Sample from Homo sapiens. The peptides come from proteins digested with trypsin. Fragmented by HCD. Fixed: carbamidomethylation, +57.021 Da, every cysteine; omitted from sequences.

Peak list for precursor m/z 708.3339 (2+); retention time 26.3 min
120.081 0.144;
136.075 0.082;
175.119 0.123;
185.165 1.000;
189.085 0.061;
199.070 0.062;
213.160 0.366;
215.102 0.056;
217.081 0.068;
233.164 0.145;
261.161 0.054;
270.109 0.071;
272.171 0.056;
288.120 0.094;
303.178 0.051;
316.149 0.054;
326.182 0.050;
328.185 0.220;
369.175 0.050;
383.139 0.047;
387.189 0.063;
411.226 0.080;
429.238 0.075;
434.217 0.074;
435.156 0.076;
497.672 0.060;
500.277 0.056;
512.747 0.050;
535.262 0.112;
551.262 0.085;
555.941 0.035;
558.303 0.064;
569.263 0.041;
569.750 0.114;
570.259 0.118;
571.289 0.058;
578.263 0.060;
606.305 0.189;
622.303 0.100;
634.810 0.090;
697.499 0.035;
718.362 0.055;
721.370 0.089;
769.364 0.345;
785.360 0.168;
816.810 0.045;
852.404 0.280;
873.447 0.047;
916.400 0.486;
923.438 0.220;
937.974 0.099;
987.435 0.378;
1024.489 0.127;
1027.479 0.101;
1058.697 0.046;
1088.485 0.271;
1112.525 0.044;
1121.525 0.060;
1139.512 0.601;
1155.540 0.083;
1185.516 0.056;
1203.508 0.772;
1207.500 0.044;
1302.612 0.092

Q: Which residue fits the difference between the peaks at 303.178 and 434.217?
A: Taking the difference yields 131.039, in agreement with methionine (M), residue mass 131.040.

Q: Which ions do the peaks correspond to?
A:
175.12  y(1) +R
303.18  y(2) +Q
434.22  y(3) +M
535.26  y(4) +T
606.31  y(5) +A
769.36  y(6) +Y
916.40  y(7) +M(+15.99)
987.44  y(8) +A
1088.49  y(9) +T
1203.51  y(10) +D
213.16  b(2) +LV
328.19  b(3) +D
429.24  b(4) +T
500.28  b(5) +A
852.40  y(7)-CH4SO
923.44  y(8)-CH4SO
1024.49  y(9)-CH4SO
1139.51  y(10)-CH4SO
1185.52  y(10)-H2O
411.23  b(4)-H2O
185.17  a(2)
189.09  int DT-CO
199.07  int DT-H2O
215.10  int VD
217.08  int DT
270.11  int DTA-H2O
288.12  int DTA
316.15  int VDT
387.19  int VDTA
435.16  int DTAM(+15.99)
136.08  immonium Y

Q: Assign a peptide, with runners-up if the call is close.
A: LVDTAM(+15.99)YATMQR (confidence 0.90) / LVDTAMYATM(+15.99)QR (confidence 0.05)

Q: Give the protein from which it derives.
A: Thyroid peroxidase (TPO, P07202), residues 49 to 60.